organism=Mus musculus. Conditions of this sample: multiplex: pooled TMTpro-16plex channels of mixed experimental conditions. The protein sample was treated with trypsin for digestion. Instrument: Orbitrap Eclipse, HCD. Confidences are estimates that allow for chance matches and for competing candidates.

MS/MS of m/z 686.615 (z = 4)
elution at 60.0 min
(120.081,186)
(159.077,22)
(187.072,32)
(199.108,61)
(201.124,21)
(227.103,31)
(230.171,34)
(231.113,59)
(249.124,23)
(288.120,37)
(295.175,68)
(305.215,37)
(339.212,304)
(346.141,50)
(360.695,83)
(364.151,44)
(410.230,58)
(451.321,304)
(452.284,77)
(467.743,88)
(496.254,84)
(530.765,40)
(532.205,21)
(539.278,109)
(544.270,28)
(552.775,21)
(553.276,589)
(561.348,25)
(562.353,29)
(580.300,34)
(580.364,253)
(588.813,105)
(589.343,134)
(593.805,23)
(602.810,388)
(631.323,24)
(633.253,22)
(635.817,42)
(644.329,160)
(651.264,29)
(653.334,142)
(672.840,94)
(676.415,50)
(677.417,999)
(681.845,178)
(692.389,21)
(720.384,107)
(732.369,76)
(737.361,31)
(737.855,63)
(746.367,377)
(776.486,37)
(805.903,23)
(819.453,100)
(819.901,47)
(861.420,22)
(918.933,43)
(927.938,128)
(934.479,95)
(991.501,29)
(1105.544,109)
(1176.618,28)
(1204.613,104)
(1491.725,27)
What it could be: {"(+304.21)-FHMVDGNVTGEFTDLVPEK(+304.21)": "99%"}
Modified residues: a TMTpro tag on the N-terminus and a TMTpro tag on K19
Chemical formula: C111[13C]14H193N25[15N]4O37S
Share of listed intensity explained: 91%
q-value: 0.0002
From protein: Activator of 90 kDa heat shock protein ATPase homolog 1 (Ahsa1, Q8BK64)
Location: 250-268
Species: Mus musculus
Peak labels: {"451.321": "y1", "580.364": "y2", "677.417": "y3", "339.212": "y3 2+", "776.486": "y4", "452.284": "b1", "589.343": "b2", "295.175": "b2 2+", "720.384": "b3", "360.695": "b3 2+", "819.453": "b4", "410.230": "b4 2+", "934.479": "b5", "467.743": "b5 2+", "991.501": "b6", "496.254": "b6 2+", "1105.544": "b7", "553.276": "b7 2+", "1204.613": "b8", "602.810": "b8 2+", "653.334": "b9 2+", "681.845": "b10 2+", "1491.725": "b11", "746.367": "b11 2+", "819.901": "b12 2+", "927.938": "b14 2+", "562.353": "y2-H2O", "544.270": "b7-H2O 2+", "593.805": "b8-H2O 2+", "644.329": "b9-H2O 2+", "672.840": "b10-H2O 2+", "737.361": "b11-H2O 2+", "737.855": "b11-NH3 2+", "861.420": "b13-H2O 2+", "918.933": "b14-H2O 2+", "561.348": "a2", "692.389": "a3", "1176.618": "a8", "159.077": "internal TG", "187.072": "internal GE", "199.108": "internal PE-CO", "201.124": "internal VT", "227.103": "internal PE", "231.113": "internal FT-H2O", "249.124": "internal FT", "288.120": "internal TGE", "346.141": "internal FTD-H2O", "364.151": "internal FTD", "120.081": "imm F", "305.215": "whole tag"}